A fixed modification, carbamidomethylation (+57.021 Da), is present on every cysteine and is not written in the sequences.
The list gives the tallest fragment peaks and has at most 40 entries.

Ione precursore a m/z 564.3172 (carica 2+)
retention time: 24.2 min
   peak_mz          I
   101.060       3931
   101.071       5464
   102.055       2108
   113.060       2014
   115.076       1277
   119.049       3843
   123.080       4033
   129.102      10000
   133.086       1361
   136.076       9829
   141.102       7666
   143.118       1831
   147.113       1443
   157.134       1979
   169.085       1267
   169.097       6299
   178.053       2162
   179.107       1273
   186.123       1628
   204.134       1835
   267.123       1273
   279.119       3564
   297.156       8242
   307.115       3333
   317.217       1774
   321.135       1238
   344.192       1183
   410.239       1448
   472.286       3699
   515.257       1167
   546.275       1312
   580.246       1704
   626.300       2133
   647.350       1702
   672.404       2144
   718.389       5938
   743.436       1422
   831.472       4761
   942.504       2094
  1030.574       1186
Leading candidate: PAQLAAQMLGK
Conf.: confident
Monoisotopic mass: 1126.6169 Da | Precursor error: +2.6 ppm | Cleavages seen: 8 of 10 | Protein match: Calcium-binding tyrosine phosphorylation-regulated protein (CABYR, O75952) | Location: 172-182 | Precursor neutral mass: 1126.620 Da
Peak labels: y1 147.113; y2 204.134; y3 317.217; y6 647.350; y7 718.389; y8 831.472; y10 1030.574; b2 169.097; b3 297.156; b4 410.239; y1-H2O 129.102; y2-H2O 186.123; y9-NH3 942.504; a2 141.102; immonium Q 101.071

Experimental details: In terms of species, the sample is from Homo sapiens. Experimental condition: material: ejaculated spermatozoa. Spectra were acquired by HCD fragmentation.